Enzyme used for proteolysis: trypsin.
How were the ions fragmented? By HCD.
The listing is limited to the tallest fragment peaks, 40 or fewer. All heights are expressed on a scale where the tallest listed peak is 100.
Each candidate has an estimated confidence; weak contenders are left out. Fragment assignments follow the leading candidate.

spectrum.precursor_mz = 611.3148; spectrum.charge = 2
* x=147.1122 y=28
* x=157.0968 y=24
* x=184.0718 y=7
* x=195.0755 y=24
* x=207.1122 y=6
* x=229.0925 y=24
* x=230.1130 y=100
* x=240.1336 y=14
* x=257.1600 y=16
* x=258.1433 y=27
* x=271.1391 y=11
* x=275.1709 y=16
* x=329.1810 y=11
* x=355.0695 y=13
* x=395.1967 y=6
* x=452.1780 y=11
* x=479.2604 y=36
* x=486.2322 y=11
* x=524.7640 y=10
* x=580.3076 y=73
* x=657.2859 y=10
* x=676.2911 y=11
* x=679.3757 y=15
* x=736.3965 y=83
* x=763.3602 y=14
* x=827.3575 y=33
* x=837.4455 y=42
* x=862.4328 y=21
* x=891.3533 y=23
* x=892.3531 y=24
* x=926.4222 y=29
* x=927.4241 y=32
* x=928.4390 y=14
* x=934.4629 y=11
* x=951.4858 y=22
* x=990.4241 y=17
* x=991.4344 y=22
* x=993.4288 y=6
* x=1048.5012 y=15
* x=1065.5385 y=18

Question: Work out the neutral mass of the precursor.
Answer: 1220.615 Da, calculated as (m/z − 1.00728) × 2.

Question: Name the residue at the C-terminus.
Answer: Lysine, written K.

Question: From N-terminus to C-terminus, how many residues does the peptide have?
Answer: 12 residues long.

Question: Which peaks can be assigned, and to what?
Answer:
ion	m/z
y1	147.1122
b2	157.0968
internal-NN	229.0925
y2-H2O	257.1600
y2-NH3	258.1433
b3	271.1391
y2	275.1709
y4	479.2604
b5	486.2322
y5	580.3076
y6	679.3757
y7	736.3965
y8	837.4455
y9-NH3	934.4629
y9	951.4858
y10-NH3	1048.5012
y10	1065.5385

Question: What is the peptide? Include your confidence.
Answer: GVNNTGVTGFQK (confidence 99%)
Looks chimeric with: TQVSM[Oxidation]FDM[Oxidation]TK, charge 2, m/z 610.27; its peaks: b2 230.1130, b3 329.1810, y3 395.1967, y5 657.2859, y7 891.3533, y8 990.4241